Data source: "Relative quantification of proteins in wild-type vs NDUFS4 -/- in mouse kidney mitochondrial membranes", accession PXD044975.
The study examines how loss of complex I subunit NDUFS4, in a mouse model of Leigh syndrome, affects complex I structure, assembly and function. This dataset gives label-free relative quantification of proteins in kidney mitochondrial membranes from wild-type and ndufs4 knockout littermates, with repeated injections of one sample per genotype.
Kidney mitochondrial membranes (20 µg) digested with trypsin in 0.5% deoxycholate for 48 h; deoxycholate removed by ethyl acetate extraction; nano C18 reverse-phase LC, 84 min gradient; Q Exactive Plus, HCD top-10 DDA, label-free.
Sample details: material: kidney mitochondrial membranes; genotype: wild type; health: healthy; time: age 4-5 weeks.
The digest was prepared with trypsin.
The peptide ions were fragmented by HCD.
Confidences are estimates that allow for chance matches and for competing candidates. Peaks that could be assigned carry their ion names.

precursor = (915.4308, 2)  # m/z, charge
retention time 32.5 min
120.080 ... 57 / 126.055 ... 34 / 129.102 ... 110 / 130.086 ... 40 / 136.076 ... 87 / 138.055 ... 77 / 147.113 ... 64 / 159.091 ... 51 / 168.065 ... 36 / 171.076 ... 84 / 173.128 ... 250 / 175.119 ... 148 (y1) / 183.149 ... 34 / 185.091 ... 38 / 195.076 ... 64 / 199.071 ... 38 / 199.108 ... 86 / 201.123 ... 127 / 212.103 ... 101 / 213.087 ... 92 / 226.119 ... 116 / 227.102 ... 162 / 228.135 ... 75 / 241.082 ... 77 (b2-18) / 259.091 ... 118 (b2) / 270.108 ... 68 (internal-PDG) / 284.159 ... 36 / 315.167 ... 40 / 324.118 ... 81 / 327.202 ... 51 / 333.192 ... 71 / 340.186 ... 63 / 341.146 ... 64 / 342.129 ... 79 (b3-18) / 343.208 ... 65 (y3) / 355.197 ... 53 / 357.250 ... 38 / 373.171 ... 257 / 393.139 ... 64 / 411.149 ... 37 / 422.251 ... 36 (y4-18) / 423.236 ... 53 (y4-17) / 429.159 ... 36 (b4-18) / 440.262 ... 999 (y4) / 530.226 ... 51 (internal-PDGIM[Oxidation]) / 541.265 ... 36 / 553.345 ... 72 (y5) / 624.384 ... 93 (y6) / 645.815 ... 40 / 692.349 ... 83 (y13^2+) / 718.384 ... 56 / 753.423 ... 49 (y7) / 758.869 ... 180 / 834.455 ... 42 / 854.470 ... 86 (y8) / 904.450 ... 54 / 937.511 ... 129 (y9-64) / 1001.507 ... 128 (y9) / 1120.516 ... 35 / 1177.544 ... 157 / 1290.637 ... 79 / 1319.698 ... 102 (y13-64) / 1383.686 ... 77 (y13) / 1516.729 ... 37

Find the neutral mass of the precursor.
M = (m/z − 1.00728) × 2 = 1828.847 Da.

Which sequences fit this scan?
EETSPDGIM[Oxidation]TEALPPAR
Posterior probability: 0.99

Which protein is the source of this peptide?
NADH dehydrogenase [ubiquinone] 1 beta subcomplex subunit 9 (Ndufb9, Q9CQJ8), residues 142 to 158.

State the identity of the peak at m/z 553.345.
m/z 553.345 is labelled y5, which refers to the last 5 residues (LPPAR), charge 1+.

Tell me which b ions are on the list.
b2.